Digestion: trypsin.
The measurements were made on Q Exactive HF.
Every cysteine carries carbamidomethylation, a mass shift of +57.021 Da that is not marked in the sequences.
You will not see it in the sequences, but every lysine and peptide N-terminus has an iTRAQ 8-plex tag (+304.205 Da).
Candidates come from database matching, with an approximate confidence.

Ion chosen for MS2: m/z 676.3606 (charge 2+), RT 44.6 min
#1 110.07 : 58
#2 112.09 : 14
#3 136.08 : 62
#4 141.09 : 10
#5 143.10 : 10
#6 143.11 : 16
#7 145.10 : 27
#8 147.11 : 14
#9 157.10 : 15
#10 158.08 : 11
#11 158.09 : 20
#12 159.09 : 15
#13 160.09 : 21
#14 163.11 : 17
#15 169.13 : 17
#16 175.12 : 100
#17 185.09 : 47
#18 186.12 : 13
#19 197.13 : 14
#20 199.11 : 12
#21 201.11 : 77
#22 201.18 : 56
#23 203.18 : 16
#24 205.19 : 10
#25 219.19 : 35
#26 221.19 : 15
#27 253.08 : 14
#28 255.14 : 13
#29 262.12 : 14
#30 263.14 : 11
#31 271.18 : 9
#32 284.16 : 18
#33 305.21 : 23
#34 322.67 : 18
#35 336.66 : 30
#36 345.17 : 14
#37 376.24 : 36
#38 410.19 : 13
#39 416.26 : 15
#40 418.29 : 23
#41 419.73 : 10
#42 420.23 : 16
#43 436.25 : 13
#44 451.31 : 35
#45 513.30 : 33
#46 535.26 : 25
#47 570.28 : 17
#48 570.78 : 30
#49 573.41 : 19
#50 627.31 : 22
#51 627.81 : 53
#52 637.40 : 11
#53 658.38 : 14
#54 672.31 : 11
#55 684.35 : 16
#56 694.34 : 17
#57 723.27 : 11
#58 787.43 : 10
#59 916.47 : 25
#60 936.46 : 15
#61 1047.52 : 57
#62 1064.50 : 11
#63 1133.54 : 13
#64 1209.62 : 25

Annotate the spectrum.
175.12 -> y1, 916.47 -> y7, 158.09 -> y1-NH3, 694.34 -> b3, 416.26 -> y3, 936.46 -> b5, 658.38 -> y5, 112.09 -> imm R-NH3, 436.25 -> b1, 787.43 -> y6, 271.18 -> y2-NH3

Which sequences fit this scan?
MEELEQLR (98%)

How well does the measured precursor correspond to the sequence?
Theoretical m/z 676.3633; mass error -4.0 ppm.

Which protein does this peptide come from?
Putative UDP-glucose:glycoprotein glucosyltransferase (C7M84_012517, A0A423SYE3), residues 295 to 302 (other genes whose proteins hold it: 1).

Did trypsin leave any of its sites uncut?
It has none.

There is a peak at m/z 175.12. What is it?
The peak at m/z 175.12 is y1: the last residue (R), charge 1+.